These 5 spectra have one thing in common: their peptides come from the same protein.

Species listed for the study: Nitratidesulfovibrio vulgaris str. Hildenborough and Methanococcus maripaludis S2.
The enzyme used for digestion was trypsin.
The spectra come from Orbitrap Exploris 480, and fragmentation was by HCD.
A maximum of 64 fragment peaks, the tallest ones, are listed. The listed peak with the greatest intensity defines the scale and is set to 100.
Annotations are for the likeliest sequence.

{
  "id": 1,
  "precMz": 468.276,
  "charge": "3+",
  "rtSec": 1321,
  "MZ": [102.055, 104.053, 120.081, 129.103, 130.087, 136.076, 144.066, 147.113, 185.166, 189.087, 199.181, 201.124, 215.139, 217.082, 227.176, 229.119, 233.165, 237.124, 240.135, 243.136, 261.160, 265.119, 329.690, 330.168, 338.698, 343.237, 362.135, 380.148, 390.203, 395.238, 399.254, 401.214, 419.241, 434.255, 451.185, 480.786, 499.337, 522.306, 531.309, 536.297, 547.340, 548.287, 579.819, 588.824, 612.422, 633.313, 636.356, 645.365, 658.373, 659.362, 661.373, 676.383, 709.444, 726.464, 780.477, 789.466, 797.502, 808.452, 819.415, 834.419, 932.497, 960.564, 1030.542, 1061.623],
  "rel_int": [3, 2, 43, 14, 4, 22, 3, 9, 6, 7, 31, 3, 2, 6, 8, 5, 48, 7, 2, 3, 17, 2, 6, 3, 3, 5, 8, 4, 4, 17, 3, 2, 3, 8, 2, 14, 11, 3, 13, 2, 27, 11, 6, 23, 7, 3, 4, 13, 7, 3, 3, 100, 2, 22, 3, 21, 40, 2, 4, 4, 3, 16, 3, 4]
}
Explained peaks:
| m/z | ion |
|---|---|
| 147.113 | y1 |
| 343.237 | y3 |
| 499.337 | y4 |
| 612.422 | y5 |
| 726.464 | y6 |
| 797.502 | y7 |
| 399.254 | y7^2 |
| 960.564 | y8 |
| 480.786 | y8^2 |
| 1061.623 | y9 |
| 531.309 | y9^2 |
| 588.824 | y10^2 |
| 645.365 | y11^2 |
| 227.176 | b2 |
| 129.103 | y1-18 |
| 130.087 | y1-17 |
| 709.444 | y6-17 |
| 780.477 | y7-17 |
| 522.306 | y9-18^2 |
| 579.819 | y10-18^2 |
| 636.356 | y11-18^2 |
| 199.181 | a2 |
| 330.168 | internal-LDT |
| 362.135 | internal-DTY-18 |
| 380.148 | internal-DTY |
| 451.185 | internal-DTYA |
| 136.076 | Y immonium |
Likeliest peptide: ILDTYANIRPVK
Certainty: 99%

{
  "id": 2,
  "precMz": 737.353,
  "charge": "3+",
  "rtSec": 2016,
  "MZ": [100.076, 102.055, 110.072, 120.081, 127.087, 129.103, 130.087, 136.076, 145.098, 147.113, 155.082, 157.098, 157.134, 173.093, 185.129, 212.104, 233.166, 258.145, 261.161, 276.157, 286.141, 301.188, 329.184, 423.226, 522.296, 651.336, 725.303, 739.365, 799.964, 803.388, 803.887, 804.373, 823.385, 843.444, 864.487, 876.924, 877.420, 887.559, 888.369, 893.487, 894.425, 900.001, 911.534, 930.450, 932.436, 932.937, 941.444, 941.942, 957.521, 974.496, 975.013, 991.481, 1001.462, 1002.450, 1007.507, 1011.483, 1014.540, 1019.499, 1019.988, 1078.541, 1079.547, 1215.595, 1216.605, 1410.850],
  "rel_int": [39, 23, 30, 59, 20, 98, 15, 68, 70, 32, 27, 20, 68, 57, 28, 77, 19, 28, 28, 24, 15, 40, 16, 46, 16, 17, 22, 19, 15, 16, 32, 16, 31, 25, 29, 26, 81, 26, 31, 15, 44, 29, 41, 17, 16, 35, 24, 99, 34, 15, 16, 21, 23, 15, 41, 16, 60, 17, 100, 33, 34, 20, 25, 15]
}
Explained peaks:
| m/z | ion |
|---|---|
| 147.113 | y1 |
| 276.157 | y2 |
| 423.226 | y3 |
| 522.296 | y4 |
| 651.336 | y5 |
| 823.385 | y7 |
| 894.425 | y8 |
| 1007.507 | y9 |
| 1078.541 | y10 |
| 1215.595 | y11 |
| 803.388 | y14^2 |
| 876.924 | y15^2 |
| 941.444 | y16^2 |
| 1019.499 | y18^2 |
| 173.093 | b2 |
| 329.184 | b4 |
| 129.103 | y1-18 |
| 130.087 | y1-17 |
| 258.145 | y2-18 |
| 932.436 | y16-18^2 |
| 932.937 | y16-17^2 |
| 155.082 | b2-18 |
| 212.104 | b3-18 |
| 145.098 | a2 |
| 301.188 | a4 |
| 286.141 | internal-GVE |
| 102.055 | E immonium |
| 110.072 | H immonium |
| 120.081 | F immonium |
| 1079.547 | y10+i |
| 1216.605 | y11+i |
Likeliest peptide: ATGVEFEFNHALAGDEVFEK
Certainty: 99%

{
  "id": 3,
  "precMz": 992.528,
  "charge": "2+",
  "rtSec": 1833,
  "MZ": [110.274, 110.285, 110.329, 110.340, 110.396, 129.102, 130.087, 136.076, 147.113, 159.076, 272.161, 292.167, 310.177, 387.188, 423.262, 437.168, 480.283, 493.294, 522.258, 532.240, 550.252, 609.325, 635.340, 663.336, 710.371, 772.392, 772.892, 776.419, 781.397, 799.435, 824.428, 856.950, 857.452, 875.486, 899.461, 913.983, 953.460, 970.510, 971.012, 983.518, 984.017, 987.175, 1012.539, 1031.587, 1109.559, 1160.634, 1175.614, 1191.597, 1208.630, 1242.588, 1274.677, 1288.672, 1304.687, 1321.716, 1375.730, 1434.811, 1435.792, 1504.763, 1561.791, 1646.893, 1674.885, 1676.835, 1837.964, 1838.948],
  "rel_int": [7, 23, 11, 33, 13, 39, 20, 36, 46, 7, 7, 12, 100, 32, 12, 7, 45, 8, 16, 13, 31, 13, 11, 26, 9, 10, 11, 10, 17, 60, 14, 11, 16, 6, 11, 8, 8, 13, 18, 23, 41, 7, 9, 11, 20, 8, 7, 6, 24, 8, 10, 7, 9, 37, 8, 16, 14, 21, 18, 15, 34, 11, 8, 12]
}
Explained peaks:
| m/z | ion |
|---|---|
| 147.113 | y1 |
| 310.177 | y2 |
| 423.262 | y3 |
| 480.283 | y4 |
| 609.325 | y5 |
| 710.371 | y6 |
| 953.460 | y8 |
| 1109.559 | y9 |
| 1208.630 | y10 |
| 1321.716 | y11 |
| 1434.811 | y12 |
| 799.435 | y13^2 |
| 856.950 | y14^2 |
| 159.076 | b2 |
| 272.161 | b3 |
| 387.188 | b4 |
| 550.252 | b5 |
| 663.336 | b6 |
| 776.419 | b7 |
| 875.486 | b8 |
| 1031.587 | b9 |
| 1160.634 | b10 |
| 1274.677 | b11 |
| 1375.730 | b12 |
| 1504.763 | b13 |
| 1561.791 | b14 |
| 781.397 | b14^2 |
| 1674.885 | b15 |
| 129.102 | y1-18 |
| 130.087 | y1-17 |
| 292.167 | y2-18 |
| 1191.597 | y10-17 |
| 1304.687 | y11-17 |
| 532.240 | b5-18 |
| 772.392 | b14-18^2 |
| 772.892 | b14-17^2 |
| 522.258 | a5 |
| 635.340 | a6 |
| 983.518 | precursor-18^2 |
| 984.017 | precursor-17^2 |
| 136.076 | Y immonium |
| 857.452 | y14^2+i |
Likeliest peptide: TGIDYIIVRENTEGLYK
Certainty: 99%

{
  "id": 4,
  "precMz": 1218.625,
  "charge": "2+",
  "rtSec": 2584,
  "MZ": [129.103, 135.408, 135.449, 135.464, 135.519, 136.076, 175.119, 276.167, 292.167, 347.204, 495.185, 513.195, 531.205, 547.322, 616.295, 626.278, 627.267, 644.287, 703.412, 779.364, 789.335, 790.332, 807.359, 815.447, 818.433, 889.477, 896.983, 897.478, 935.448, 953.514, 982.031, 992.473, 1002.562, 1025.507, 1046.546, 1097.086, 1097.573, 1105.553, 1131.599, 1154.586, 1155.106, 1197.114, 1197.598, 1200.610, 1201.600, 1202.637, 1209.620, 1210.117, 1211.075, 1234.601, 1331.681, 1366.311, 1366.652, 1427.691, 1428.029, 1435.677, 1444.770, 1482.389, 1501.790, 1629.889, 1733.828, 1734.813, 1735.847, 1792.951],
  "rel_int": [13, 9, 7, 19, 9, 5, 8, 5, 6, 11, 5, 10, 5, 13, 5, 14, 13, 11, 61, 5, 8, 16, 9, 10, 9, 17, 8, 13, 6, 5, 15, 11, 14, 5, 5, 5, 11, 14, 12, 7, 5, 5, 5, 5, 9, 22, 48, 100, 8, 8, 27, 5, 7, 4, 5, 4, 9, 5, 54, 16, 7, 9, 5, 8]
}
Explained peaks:
| m/z | ion |
|---|---|
| 175.119 | y1 |
| 276.167 | y2 |
| 347.204 | y3 |
| 547.322 | y5 |
| 703.412 | y7 |
| 818.433 | y8 |
| 889.477 | y9 |
| 1002.562 | y10 |
| 1131.599 | y11 |
| 1202.637 | y12 |
| 1331.681 | y13 |
| 1444.770 | y14 |
| 1501.790 | y15 |
| 1629.889 | y16 |
| 815.447 | y16^2 |
| 1792.951 | y17 |
| 896.983 | y17^2 |
| 953.514 | y18^2 |
| 982.031 | y19^2 |
| 1046.546 | y20^2 |
| 1097.086 | y21^2 |
| 531.205 | b5 |
| 644.287 | b6 |
| 807.359 | b7 |
| 935.448 | b8 |
| 992.473 | b9 |
| 1105.553 | b10 |
| 1234.601 | b11 |
| 1733.828 | b16 |
| 513.195 | b5-18 |
| 626.278 | b6-18 |
| 627.267 | b6-17 |
| 789.335 | b7-18 |
| 790.332 | b7-17 |
| 616.295 | a6 |
| 779.364 | a7 |
| 1209.620 | precursor-18^2 |
| 1210.117 | precursor-17^2 |
| 292.167 | internal-YK |
| 136.076 | Y immonium |
| 897.478 | y17^2+i |
Likeliest peptide: ENTEGLYKGIEAEIADGVTVATR
Certainty: 99%

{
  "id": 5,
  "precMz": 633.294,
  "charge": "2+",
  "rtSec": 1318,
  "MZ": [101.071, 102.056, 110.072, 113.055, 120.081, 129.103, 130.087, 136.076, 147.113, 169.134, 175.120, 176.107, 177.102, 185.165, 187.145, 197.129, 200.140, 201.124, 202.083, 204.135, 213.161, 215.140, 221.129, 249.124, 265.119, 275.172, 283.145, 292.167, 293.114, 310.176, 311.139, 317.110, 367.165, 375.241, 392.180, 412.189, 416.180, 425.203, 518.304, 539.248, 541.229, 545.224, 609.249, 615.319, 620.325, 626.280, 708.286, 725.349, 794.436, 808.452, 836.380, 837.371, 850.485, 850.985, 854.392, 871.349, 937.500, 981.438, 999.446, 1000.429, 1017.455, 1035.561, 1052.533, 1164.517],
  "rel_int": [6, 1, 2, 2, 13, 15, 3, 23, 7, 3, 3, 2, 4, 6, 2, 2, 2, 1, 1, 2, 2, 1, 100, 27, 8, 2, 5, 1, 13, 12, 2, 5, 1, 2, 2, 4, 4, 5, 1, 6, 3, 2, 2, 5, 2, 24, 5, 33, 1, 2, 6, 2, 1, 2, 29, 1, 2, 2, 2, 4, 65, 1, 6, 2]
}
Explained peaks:
| m/z | ion |
|---|---|
| 147.113 | y1 |
| 310.176 | y2 |
| 425.203 | y3 |
| 539.248 | y4 |
| 626.280 | y5 |
| 725.349 | y6 |
| 854.392 | y7 |
| 1017.455 | y8 |
| 1164.517 | y9 |
| 249.124 | b2 |
| 412.189 | b3 |
| 541.229 | b4 |
| 129.103 | y1-18 |
| 130.087 | y1-17 |
| 292.167 | y2-18 |
| 609.249 | y5-17 |
| 836.380 | y7-18 |
| 837.371 | y7-17 |
| 999.446 | y8-18 |
| 1000.429 | y8-17 |
| 221.129 | a2 |
| 202.083 | internal-SN |
| 265.119 | internal-YE-28 |
| 283.145 | internal-FY-28 |
| 293.114 | internal-YE |
| 311.139 | internal-FY |
| 317.110 | internal-SND |
| 392.180 | internal-YEV |
| 416.180 | internal-VSND |
| 102.056 | E immonium |
| 120.081 | F immonium |
| 136.076 | Y immonium |
Likeliest peptide: TFYEVSNDYK
Certainty: 99%

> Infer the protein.
3-isopropylmalate dehydrogenase (leuB, Q6LZT4, Methanococcus maripaludis).

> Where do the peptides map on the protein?
ATGVEFEFNHALAGDEVFEK (26-45), ILDTYANIRPVK (83-94), TGIDYIIVRENTEGLYK (104-120), ENTEGLYKGIEAEIADGVTVATR (113-135), TFYEVSNDYK (184-193).

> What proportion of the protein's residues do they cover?
74/330 residues (22%).